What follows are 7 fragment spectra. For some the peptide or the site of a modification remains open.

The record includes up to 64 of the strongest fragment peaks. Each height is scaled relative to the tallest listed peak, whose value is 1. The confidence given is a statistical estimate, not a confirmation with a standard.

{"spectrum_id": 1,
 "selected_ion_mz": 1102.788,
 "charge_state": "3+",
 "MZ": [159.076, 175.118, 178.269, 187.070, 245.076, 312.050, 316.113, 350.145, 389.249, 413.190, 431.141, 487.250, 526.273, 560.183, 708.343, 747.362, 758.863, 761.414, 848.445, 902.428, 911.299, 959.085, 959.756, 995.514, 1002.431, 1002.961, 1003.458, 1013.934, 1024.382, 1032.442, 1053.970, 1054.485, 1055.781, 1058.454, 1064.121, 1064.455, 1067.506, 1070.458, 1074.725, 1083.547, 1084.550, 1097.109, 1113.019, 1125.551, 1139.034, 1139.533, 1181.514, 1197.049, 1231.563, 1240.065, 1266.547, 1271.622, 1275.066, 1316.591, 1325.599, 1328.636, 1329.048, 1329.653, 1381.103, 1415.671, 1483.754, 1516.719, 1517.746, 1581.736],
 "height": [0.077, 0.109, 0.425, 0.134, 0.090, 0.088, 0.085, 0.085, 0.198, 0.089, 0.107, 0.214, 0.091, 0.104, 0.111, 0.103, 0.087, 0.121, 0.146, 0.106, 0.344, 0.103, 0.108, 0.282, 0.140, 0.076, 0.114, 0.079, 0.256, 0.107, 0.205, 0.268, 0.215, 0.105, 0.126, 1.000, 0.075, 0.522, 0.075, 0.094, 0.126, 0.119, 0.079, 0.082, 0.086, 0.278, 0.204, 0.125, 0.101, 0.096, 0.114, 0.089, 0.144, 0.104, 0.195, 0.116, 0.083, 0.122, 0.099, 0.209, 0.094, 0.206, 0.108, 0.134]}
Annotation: 175.12 y1+ +R; 389.25 y3+ +TL; 761.41 y6+ +KED; 848.45 y7+ +S; 995.51 y8+ +F; 1271.62 y10+ +FE; 1328.64 y11+ +G; 1415.67 y12+ +S; 708.34 y12++; 1516.72 y13+ +T; 758.86 y13++; 1002.96 y19++; 1139.03 y22++ +GSK; 1240.07 y24++ +SD; 1064.46 y30+++; 187.07 b2+ +DA; 316.11 b3+ +E; 431.14 b4+ +D; 560.18 b5+ +E; 487.25 y4-NH3+; 1231.56 y24-NH3++; 159.08 a2+; 1097.11 prec-NH3+++; 1003.46 y19++ isotope; 1329.65 y11+ isotope; 1517.75 y13+ isotope
Best candidate: DAEDETS[Phospho]SDGSKSDGSAATSGFEFSKEDTLR [moderate] / DAEDET[Phospho]SSDGSKSDGSAATSGFEFSKEDTLR [very weak] / DAEDETSS[Phospho]DGSKSDGSAATSGFEFSKEDTLR [very weak]

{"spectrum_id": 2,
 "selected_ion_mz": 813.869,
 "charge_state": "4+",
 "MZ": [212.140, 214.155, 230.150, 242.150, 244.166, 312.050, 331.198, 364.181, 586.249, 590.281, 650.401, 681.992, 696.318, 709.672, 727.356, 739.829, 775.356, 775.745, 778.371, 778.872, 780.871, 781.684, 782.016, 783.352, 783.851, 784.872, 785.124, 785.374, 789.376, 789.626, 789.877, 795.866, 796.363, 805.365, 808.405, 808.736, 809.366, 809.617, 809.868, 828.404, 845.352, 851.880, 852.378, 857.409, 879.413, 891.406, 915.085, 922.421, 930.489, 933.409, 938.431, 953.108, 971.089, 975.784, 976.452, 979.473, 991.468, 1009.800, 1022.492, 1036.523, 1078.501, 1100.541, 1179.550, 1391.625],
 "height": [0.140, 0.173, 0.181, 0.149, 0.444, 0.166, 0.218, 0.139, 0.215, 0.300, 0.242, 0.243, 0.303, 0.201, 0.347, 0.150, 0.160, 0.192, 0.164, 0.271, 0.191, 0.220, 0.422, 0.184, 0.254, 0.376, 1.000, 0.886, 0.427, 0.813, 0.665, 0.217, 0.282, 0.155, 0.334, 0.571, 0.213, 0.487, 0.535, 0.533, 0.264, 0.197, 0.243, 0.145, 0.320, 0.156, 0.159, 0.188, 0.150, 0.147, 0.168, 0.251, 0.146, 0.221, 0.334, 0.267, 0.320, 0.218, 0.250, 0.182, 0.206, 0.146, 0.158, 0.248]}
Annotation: 244.17 y2+ +PK; 331.20 y3+ +S; 727.36 y6+ +HQM; 364.18 y6++; 828.40 y7+ +T; 991.47 y8+ +Y; 1078.50 y9+ +S; 1179.55 y10+ +T; 1391.63 y12+ +PD; 696.32 y12++; 739.83 y13++ +S; 783.35 y14++ +S; 851.88 y15++ +H; 933.41 y16++ +Y; 891.41 y23+++; 915.09 y24+++ +A; 230.15 b2+ +KT; 212.14 b2-H2O+; 242.15 b5-H3PO4++; 922.42 b16-H2O++; 789.38 prec-H3PO4++++; 809.37 prec-H2O++++; 809.62 prec-NH3++++; 783.85 y14++ isotope; 789.63 prec-H3PO4++++ isotope; 789.88 prec-H3PO4++++ 2nd isotope; 809.87 prec-NH3++++ isotope; 852.38 y15++ isotope
Best candidate: KTS[Phospho]LASSFLDKEYHSSPDTSYTHQMSPK [very weak] / KTSLAS[Phospho]SFLDKEYHSSPDTSYTHQMSPK [very weak] / KTSLASS[Phospho]FLDKEYHSSPDTSYTHQMSPK [very weak] / KT[Phospho]SLASSFLDKEYHSSPDTSYTHQMSPK [very weak]

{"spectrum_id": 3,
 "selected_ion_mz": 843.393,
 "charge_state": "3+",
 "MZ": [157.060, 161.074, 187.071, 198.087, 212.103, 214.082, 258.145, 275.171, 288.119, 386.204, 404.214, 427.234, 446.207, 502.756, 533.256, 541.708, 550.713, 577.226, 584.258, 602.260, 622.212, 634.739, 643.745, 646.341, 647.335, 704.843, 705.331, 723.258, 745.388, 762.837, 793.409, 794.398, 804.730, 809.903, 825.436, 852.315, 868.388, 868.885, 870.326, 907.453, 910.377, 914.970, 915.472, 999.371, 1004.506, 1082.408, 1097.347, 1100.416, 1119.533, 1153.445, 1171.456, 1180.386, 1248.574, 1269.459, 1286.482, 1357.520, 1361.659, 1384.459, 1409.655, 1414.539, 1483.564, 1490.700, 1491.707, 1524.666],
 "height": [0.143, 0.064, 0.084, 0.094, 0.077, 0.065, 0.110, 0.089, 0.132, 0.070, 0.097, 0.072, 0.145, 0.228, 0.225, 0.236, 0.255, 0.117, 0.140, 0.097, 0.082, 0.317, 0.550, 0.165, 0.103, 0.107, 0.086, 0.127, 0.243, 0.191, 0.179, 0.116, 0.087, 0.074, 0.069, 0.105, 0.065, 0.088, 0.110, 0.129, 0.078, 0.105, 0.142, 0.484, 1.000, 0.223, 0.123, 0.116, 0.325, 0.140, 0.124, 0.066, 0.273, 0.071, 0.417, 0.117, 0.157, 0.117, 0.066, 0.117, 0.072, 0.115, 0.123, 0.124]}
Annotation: 275.17 y2+ +QK; 404.21 y3+ +E; 646.34 y5+ +IE; 793.41 y6+ +F; 907.45 y7+ +N; 1004.51 y8+ +P; 502.76 y8++; 1119.53 y9+ +D; 1248.57 y10+ +E; 1361.66 y11+ +L; 1490.70 y12+ +E; 809.90 y13++ +K; 914.97 y15++ +PL; 446.21 b4+; 910.38 b8+; 584.26 b10++ +KE; 1524.67 b13+ +LED; 762.84 b13++; 868.39 b15++ +PN; 258.15 y2-NH3+; 386.20 y3-H2O+; 602.26 b6-H3PO4+; 161.07 a2+; 212.10 int(PN); 647.34 y5+ isotope; 868.89 b15++ isotope; 915.47 y15++ isotope; 1491.71 y12+ isotope
Best candidate: GMKESS[Phospho]PLKELEDPNFIEEQK [moderate] / GMKES[Phospho]SPLKELEDPNFIEEQK [very weak]

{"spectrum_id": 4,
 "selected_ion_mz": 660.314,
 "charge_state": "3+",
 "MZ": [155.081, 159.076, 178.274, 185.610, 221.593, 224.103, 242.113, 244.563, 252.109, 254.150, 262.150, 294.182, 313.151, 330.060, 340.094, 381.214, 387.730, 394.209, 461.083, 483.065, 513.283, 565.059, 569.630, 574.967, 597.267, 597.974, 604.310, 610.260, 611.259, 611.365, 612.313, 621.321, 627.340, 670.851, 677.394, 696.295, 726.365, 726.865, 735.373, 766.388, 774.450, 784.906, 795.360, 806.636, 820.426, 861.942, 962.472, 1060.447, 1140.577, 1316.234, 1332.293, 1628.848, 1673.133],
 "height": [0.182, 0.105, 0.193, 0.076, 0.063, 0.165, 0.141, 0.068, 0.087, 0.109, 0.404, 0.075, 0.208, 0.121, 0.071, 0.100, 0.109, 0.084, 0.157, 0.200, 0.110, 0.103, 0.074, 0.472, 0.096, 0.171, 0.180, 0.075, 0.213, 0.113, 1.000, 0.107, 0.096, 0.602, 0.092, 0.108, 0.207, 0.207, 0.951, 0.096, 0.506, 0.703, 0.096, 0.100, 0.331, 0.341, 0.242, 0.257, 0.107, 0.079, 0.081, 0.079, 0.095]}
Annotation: 294.18 y2+ +FK; 381.21 y3+ +S; 677.39 y6+ +PKA; 774.45 y7+ +P; 387.73 y7++; 513.28 y9++ +NH; 1140.58 y10+ +D; 627.34 y11++ +L; 670.85 y12++ +S; 735.37 y13++ +E; 784.91 y14++ +V; 820.43 y15++ +A; 159.08 b2+ +AS; 340.09 b3+ +T[Phospho]; 726.37 y13-H2O++; 726.87 y13-NH3++; 861.94 y16-H3PO4++; 242.11 b3-H3PO4+; 313.15 b4-H3PO4+; 252.11 int(NH)
Best candidate: AST[Phospho]AVESLDNHPPKASFK [strong] / AS[Phospho]TAVESLDNHPPKASFK [very weak]

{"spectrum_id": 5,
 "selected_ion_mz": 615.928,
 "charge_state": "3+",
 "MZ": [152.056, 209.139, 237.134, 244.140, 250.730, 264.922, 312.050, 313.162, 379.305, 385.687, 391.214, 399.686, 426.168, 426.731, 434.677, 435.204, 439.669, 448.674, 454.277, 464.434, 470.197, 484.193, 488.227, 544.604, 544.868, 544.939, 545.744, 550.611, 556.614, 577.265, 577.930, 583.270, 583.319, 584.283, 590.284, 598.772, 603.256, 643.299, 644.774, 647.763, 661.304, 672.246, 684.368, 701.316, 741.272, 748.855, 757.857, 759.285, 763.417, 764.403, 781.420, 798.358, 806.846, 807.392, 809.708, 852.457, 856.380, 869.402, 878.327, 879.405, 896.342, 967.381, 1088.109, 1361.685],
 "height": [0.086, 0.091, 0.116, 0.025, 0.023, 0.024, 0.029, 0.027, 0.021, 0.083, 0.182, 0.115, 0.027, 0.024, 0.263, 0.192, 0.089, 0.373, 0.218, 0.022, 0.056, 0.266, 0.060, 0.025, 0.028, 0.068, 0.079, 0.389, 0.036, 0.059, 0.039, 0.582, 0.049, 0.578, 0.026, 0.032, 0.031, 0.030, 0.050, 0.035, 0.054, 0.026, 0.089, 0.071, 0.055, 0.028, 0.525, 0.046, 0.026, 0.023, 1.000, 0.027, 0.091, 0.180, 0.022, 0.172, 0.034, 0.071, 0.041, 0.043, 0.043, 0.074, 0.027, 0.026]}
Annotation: 879.41 y7+; 644.77 y11++; 672.25 b5+; 759.29 b6+ +S; 896.34 b7+ +H; 448.67 b7++; 967.38 b8+ +A; 484.19 b8++; 647.76 b11++ +PTE; 244.14 y2-H3PO4+; 454.28 y4-H3PO4+; 583.32 y5-H3PO4+; 684.37 y6-H3PO4+; 781.42 y7-H3PO4+; 391.21 y7-H3PO4++; 852.46 y8-H3PO4+; 426.73 y8-H3PO4++; 313.16 b3-H3PO4+; 661.30 b6-H3PO4+; 741.27 b6-H2O+; 798.36 b7-H3PO4+; 878.33 b7-H2O+; 399.69 b7-H3PO4++; 439.67 b7-H2O++; 869.40 b8-H3PO4+; 435.20 b8-H3PO4++; 598.77 b11-H3PO4++; 583.27 prec-H3PO4+++
Best candidate: RS[Phospho]SFNSHAPTEPIS[Phospho]R [weak] / RSS[Phospho]FNSHAPTEPIS[Phospho]R [weak]

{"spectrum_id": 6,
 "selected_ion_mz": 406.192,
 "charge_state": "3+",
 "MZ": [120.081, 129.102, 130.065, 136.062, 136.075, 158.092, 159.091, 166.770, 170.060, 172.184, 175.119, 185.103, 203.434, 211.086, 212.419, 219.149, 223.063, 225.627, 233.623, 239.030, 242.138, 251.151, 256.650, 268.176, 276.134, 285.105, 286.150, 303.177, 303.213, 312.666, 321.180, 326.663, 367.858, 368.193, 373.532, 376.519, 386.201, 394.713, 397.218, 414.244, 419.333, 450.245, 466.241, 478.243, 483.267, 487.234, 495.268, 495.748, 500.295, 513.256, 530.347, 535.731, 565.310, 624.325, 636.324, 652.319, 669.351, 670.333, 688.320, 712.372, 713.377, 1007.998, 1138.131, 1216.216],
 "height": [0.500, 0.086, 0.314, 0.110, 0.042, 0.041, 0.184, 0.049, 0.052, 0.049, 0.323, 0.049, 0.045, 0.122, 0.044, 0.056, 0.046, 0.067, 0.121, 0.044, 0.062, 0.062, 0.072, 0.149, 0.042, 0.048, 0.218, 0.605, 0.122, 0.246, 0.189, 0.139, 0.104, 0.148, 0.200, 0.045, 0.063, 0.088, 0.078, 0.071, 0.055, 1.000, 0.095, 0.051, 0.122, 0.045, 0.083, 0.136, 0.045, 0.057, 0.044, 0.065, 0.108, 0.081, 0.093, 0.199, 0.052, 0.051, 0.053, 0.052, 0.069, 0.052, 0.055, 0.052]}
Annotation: 175.12 y1+ +R; 303.18 y2+ +Q; 450.25 y3+ +F; 225.63 y3++; 636.32 y4+ +W; 414.24 b3+ +KRE; 158.09 y1-NH3+; 286.15 y2-NH3+; 495.75 y7-H3PO4++; 535.73 y7-H2O++; 268.18 b2-NH3+; 397.22 b3-NH3+; 483.27 b4-H3PO4+; 242.14 b4-H3PO4++; 669.35 b5-H3PO4+; 373.53 prec-H3PO4+++; 276.13 int(FQ); 120.08 immonium F; 159.09 immonium W
Best candidate: KRES[Phospho]WFQR [very strong]

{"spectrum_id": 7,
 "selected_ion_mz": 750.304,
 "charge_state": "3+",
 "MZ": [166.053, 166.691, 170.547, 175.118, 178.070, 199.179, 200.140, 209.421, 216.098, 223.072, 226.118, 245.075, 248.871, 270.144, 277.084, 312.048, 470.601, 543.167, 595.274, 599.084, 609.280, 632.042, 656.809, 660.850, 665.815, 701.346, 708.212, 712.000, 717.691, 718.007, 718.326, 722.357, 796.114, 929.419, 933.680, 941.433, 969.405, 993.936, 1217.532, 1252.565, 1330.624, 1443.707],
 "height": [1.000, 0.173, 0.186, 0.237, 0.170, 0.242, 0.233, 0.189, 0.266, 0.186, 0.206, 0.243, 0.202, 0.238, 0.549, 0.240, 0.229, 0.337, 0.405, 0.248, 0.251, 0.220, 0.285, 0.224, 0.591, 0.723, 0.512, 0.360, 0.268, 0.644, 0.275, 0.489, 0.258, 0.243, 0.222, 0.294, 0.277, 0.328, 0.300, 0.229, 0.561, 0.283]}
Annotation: none
Best candidate: none found

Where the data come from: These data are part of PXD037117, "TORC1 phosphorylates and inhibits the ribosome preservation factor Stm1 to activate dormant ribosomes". Species in the dataset: Saccharomyces cerevisiae and Homo sapiens. Mass spectrometer: Orbitrap Fusion Lumos.